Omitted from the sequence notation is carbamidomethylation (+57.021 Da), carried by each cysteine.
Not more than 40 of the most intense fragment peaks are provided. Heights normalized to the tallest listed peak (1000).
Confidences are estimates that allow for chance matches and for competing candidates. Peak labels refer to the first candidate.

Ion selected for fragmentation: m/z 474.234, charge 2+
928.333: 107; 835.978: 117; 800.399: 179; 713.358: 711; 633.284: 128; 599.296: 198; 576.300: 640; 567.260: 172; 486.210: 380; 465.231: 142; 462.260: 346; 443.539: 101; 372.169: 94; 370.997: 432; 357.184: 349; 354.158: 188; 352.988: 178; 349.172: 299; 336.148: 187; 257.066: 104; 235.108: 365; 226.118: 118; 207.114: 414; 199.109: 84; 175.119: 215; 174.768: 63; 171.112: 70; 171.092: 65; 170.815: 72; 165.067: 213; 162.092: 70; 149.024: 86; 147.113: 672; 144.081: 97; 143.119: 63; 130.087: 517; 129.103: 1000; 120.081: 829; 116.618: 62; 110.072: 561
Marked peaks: y1 +K (147.113) | y3 +SN(deam) (349.172) | y4 +I (462.260) | y5 +N (576.300) | y6 +H (713.358) | y6++ (357.184) | y7 +S (800.399) | b2 +FS (235.108) | b3 +H (372.169) | b4 +N (486.210) | b5 +I (599.296) | y1-H2O (129.103) | y1-NH3 (130.087) | b3-H2O (354.158) | a2 (207.114) | prec-H2O++ (465.231) | Imm-H (110.072) | Imm-F (120.081)
Suggested sequence: FSHNISN(deam)K, 99%
Modifications: deamidation on N7 | Monoisotopic mass: 946.4508 Da | Backbone bonds with an ion: 6 of 7 | Measured neutral mass: 946.453 Da

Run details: Species sampled: Homo sapiens. The peptides result from digestion with trypsin. Dissociation method: HCD.